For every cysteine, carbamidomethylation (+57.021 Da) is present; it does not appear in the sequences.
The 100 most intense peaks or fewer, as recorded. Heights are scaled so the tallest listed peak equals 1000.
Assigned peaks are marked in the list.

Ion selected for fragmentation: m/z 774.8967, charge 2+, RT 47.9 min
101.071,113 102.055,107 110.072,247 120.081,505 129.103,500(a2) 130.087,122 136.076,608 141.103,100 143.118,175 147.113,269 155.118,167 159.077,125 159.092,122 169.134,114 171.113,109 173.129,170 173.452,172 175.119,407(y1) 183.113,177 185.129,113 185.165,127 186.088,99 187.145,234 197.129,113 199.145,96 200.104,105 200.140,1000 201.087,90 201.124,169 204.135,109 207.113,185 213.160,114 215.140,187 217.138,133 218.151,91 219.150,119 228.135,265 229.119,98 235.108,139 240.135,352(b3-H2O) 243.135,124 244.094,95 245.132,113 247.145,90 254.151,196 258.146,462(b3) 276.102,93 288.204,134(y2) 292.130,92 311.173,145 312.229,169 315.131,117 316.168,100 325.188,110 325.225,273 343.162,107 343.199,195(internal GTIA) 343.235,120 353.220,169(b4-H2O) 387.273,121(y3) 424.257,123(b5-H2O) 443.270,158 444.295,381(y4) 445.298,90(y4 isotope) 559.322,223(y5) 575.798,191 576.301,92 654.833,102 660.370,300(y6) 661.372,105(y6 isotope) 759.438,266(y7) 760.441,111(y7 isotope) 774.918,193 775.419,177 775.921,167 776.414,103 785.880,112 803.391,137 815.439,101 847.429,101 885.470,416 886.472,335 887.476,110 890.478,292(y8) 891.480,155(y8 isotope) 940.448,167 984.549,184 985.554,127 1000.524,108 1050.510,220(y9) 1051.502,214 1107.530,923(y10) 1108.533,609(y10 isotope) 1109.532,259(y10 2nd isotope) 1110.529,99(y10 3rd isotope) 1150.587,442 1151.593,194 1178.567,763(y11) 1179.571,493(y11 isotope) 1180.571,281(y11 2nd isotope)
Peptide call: VGTIAGCMVTDGVIR [0.99]
Chemical formula: C64H113N19O21S2; Precursor mass error: -0.7 ppm; Measured neutral mass: 1547.779 Da; Order taken from the database: V1-T3

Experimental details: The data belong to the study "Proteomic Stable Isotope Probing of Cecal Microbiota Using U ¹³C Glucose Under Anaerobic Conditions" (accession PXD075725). Conditions of this sample: organism: mouse cecal microbiota; treatment: 100% U-13C glucose labelling; medium: deoxygenated M9 medium with 0.3 g/L sodium thioglycolate; setting: anaerobic incubation. Peptides were generated by digestion with trypsin. The peptide ions were fragmented by HCD; the mass spectrometer was Orbitrap Fusion Lumos.